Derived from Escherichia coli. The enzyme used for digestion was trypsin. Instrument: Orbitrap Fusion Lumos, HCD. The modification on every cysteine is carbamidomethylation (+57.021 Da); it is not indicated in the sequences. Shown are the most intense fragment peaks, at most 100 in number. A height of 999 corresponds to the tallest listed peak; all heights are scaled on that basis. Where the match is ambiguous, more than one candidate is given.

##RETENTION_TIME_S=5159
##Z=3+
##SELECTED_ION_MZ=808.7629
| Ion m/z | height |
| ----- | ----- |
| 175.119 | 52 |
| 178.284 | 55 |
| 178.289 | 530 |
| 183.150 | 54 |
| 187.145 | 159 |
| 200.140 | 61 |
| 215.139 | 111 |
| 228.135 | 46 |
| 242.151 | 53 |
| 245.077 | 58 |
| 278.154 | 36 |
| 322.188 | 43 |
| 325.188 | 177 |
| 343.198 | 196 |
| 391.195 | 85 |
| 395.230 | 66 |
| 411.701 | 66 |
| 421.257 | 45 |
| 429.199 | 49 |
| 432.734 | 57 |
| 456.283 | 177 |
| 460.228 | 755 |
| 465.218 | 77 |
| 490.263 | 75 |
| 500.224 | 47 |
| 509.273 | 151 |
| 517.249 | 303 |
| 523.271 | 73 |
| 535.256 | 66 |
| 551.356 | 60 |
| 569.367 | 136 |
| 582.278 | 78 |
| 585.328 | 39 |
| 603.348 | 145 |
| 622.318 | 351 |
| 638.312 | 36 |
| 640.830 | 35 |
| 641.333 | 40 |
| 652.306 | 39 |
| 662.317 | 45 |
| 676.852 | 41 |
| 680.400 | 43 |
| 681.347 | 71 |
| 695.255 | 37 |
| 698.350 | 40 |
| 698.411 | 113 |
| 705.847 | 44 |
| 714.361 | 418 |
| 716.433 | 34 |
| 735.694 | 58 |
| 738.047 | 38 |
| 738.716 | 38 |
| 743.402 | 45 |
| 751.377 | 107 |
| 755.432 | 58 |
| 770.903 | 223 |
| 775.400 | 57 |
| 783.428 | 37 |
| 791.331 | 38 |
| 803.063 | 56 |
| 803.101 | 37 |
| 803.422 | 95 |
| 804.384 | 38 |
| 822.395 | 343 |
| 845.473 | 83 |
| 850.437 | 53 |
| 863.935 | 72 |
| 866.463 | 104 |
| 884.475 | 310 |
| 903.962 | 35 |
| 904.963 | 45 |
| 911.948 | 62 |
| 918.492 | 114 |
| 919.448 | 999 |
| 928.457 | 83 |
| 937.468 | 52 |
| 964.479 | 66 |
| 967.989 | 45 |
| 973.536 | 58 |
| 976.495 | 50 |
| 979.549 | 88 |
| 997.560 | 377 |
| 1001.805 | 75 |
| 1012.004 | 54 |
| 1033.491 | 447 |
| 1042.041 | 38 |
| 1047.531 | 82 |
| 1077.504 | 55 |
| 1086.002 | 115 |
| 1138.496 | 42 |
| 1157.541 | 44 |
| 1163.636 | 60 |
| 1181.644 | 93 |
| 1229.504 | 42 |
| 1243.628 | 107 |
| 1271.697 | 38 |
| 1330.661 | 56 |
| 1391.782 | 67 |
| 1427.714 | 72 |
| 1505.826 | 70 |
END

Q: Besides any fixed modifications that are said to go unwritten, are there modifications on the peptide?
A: No, none to report.

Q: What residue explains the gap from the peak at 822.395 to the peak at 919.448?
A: They sit 97.053 apart, and that matches proline (P) (residue mass 97.053).

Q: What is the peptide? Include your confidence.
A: {"TIQLLEGELPSPINPPSGCVFR": "confident"}

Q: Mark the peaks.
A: 175.119 [y1]; 187.145 [a2]; 200.140 [int(IN-CO)]; 215.139 [b2]; 228.135 [int(IN)]; 242.151 [int(IQ)]; 322.188 [y2]; 325.188 [b3-H2O]; 343.198 [b3]; 395.230 [int(LPSP)]; 411.701 [y7^2+]; 421.257 [y3]; 429.199 [int(LEGE)]; 456.283 [b4]; 460.228 [y8^2+]; 509.273 [int(PSPIN)]; 517.249 [y9^2+]; 551.356 [b5-H2O]; 569.367 [b5]; 622.318 [y11^2+]; 638.312 [y5]; 680.400 [b6-H2O]; 698.411 [b6]; 705.847 [y13-NH3^2+]; 714.361 [y13^2+]; 755.432 [b7]; 770.903 [y14^2+]; 804.384 [y7-H2O]; 822.395 [y7]; 863.935 [y16^2+]; 866.463 [b8-H2O]; 884.475 [b8]; 919.448 [y8]; 928.457 [y17^2+]; 976.495 [y18-NH3^2+]; 979.549 [b9-H2O]; 997.560 [b9]; 1033.491 [y9]; 1163.636 [b11-H2O]; 1181.644 [b11]; 1243.628 [y11]; 1330.661 [y12]; 1391.782 [b13]; 1427.714 [y13]; 1505.826 [b14]

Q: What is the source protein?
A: Oligopeptide transport ATP-binding protein OppF (oppF, P77737), residues 280 to 301.

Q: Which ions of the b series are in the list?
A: b2, b3, b4, b5, b6, b7, b8, b9, b11, b13 and b14.